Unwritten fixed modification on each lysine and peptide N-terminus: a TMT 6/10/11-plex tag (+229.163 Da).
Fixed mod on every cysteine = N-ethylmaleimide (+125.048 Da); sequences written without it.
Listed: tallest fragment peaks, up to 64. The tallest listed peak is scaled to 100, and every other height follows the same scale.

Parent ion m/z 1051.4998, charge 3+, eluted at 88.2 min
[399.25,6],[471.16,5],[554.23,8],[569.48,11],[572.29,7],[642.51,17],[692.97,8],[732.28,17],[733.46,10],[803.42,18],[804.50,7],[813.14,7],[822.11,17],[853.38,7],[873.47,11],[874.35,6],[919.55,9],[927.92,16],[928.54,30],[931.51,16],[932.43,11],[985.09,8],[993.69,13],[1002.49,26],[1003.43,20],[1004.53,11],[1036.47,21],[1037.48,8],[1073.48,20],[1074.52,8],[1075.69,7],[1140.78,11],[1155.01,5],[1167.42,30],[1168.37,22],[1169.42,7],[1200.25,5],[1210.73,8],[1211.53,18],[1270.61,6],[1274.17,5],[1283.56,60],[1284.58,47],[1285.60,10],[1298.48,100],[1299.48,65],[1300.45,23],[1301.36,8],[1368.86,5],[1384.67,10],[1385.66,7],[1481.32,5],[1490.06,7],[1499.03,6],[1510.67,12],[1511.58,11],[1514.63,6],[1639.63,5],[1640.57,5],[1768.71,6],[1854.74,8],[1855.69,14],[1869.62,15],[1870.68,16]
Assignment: SSLCQYMMPDEETPLAAQAYGLSHR (confidence 0.99)
Modified residues: only the fixed ones
Elemental formula: C133[13C]4H211N34[15N]O44S3
Theoretical neutral mass: 3151.4616 Da
Error: +5.1 ppm
Intensity explained: 79%
Protein's organism: Mus musculus
Fragment ions: 1298.48 (b8) | 1299.48 (b8 13C) | 1283.56 (y12) | 1284.58 (y12 13C) | 1167.42 (b7) | 1002.49 (y9) | 1168.37 (b7 13C) | 1036.47 (b6) | 1003.43 (y9 13C) | 1073.48 (y10) | 803.42 (y7) | 1211.53 (b19++) | 732.28 (y6) | 642.51 (y12++) | 822.11 (y15++) | 927.92 (y17++) | 1870.68 (b13 13C) | 931.51 (y8) | 1869.62 (b13) | 993.69 (y18++) | 1510.67 (b10) | 569.48 (y5) | 873.47 (b5) | 1140.78 (y20++) | 932.43 (y8 13C) | 1511.58 (b10 13C) | 1384.67 (y13) | 733.46 (y6 13C) | 1037.48 (b6 13C) | 1854.74 (y17) | 1074.52 (y10 13C) | 692.97 (y13++) | 804.50 (y7 13C) | 1490.06 (b24++) | 1385.66 (y13 13C) | 399.25 (y3) | 874.35 (b5 13C) | 1270.61 (a8) | 1768.71 (b12) | 1640.57 (b11 13C) | 1368.86 (b22-H2O++) | 1639.63 (b11)

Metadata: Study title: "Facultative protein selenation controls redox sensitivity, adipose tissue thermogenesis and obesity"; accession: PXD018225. This sample is of Mus musculus origin. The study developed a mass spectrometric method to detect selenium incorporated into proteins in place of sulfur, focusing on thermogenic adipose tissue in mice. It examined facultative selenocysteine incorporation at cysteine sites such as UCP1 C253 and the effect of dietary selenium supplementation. Proteolysis was carried out with trypsin. The instrument was LTQ Orbitrap Velos, and the fragmentation method was CID. The fragment scans are low resolution (about ±0.5 m/z).